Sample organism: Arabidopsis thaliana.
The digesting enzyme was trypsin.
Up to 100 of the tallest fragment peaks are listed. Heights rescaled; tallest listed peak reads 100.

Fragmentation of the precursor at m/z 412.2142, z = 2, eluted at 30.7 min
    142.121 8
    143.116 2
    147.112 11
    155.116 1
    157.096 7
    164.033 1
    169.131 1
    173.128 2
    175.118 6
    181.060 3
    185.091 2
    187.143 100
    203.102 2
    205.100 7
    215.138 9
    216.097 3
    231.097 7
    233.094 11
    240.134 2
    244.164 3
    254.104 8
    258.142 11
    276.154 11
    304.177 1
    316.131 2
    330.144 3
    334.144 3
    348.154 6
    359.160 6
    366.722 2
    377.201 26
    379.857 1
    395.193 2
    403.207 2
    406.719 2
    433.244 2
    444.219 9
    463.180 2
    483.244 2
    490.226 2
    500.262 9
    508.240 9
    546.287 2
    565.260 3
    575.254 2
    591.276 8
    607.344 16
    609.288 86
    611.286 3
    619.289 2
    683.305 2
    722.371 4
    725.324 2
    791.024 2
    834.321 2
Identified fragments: 147.112 is y1 +K, 276.154 is y2 +E, 377.201 is y3 +T, 508.240 is y4 +M, 609.288 is y5 +T, 722.371 is y6 +I, 215.138 is b2 +TI, 258.142 is y2-H2O, 490.226 is y4-H2O, 591.276 is y5-H2O, 187.143 is a2, 403.207 is parent-H2O++, 203.102 is internal TE-CO, 205.100 is internal TM-CO, 231.097 is internal TE, 233.094 is internal TM, 316.131 is internal TMT-H2O, 334.144 is internal TMT, 463.180 is internal TMTE
Proposed sequence: TITMTEK
Match confidence: almost certain
Modified residues: none; Error: -2.3 ppm; Share of listed intensity explained: 71%; Cleavages seen: 6 of 6; Neutral mass: 822.414 Da; Order taken from the database: none